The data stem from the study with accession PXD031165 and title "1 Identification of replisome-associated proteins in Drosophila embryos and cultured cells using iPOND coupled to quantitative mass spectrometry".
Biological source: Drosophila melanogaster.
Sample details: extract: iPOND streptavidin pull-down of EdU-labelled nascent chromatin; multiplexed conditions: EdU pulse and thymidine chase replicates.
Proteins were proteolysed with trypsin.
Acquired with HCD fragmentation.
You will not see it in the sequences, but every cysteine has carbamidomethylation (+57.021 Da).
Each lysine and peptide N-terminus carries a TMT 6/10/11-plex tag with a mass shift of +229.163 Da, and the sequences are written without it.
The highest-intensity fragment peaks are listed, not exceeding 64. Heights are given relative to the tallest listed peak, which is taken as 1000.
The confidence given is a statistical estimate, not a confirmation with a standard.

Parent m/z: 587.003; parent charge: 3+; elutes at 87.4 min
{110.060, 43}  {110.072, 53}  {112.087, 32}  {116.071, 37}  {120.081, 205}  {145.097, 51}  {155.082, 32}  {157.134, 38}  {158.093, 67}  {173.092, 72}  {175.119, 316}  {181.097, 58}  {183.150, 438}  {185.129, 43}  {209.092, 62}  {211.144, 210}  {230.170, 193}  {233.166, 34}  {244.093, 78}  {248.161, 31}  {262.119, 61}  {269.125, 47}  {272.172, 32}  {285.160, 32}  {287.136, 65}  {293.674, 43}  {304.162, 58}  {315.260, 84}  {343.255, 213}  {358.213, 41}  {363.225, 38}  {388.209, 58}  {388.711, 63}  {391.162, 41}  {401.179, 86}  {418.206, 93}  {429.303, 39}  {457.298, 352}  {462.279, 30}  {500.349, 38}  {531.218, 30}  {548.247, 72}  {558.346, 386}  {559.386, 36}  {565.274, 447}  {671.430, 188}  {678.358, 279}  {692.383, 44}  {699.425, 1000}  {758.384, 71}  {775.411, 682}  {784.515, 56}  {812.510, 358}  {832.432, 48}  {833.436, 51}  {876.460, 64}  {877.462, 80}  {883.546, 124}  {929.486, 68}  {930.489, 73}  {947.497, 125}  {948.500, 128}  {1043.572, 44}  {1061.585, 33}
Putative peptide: LNELLATPIFNER (confidence 99%)
Modifications: only the fixed ones
Calculated mass: 1757.9879 Da
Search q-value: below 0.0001
Source protein: LD45860p (REG, Q9V3P3)
Position in protein: 35-47
Residues whose order the peaks leave open: E3-L4
Peaks accounted for: R-NH3 immonium = 112.087, F immonium = 120.081, internal-AT-CO = 145.097, internal-AT-H2O = 155.082, internal-LA-CO = 157.134, y1-NH3 = 158.093, internal-AT = 173.092, y1 = 175.119, internal-PI-CO = 183.150, internal-LA = 185.129, internal-PI = 211.144, intact tag = 230.170, internal-NE = 244.093, internal-FN = 262.119, y2-NH3 = 287.136, y2 = 304.162, a1 = 315.260, b1 = 343.255, internal-PIF = 358.213, y6++ = 388.209, internal-FNE = 391.162, y3-NH3 = 401.179, y3 = 418.206, a2 = 429.303, b2 = 457.298, y4-NH3 = 548.247, a3 = 558.346, y4 = 565.274, a4 = 671.430, y5 = 678.358, b4 = 699.425, y6-NH3 = 758.384, y6 = 775.411, a5 = 784.515, b5 = 812.510, y7 = 876.460, b6 = 883.546, y8-H2O = 929.486, y8-H2O 13C = 930.489, y8 = 947.497, y8 13C = 948.500